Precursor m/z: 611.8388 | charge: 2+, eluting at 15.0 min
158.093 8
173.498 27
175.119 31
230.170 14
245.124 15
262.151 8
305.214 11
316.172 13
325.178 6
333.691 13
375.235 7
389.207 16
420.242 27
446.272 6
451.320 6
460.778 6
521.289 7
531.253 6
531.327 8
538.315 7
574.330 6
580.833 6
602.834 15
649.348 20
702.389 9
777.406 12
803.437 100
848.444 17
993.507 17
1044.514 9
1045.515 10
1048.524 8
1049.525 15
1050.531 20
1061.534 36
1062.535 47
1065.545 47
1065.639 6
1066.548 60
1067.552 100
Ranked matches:
* (tmtpro)-DTQQALSR (prob. 99%)
Modified residues: a TMTpro tag on the N-terminus
Molecular formula: C44[13C]7H88N14[15N]2O18
Monoisotopic mass: 1221.6638 Da
Error: -0.6 ppm
Backbone bonds with an ion: 7 of 7
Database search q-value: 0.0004
Protein's organism: Rattus norvegicus
Observed mass: 1221.663 Da
Order taken from the database: none
What each peak is:
158.093 8 y1-NH3
173.498 27 ?
175.119 31 y1
230.170 14 ?
245.124 15 y2-NH3
262.151 8 y2
305.214 11 intact tag
316.172 13 ?
325.178 6 ?
333.691 13 ?
375.235 7 y3
389.207 16 ?
420.242 27 b1
446.272 6 y4
451.320 6 ?
460.778 6 ?
521.289 7 b2
531.253 6 ?
531.327 8 ?
538.315 7 ?
574.330 6 y5
580.833 6 ?
602.834 15 p-H2O 2+
649.348 20 b3
702.389 9 y6
777.406 12 b4
803.437 100 y7
848.444 17 b5
993.507 17 ?
1044.514 9 ?
1045.515 10 ?
1048.524 8 ?
1049.525 15 ?
1050.531 20 ?
1061.534 36 ?
1062.535 47 ?
1065.545 47 ?
1065.639 6 ?
1066.548 60 ?
1067.552 100 ?

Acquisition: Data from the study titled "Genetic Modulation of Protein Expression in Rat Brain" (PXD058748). Material from Rattus norvegicus was analysed. Sample conditions: material: whole brain. The peptides result from digestion with trypsin. Acquisition: HCD on Orbitrap Fusion.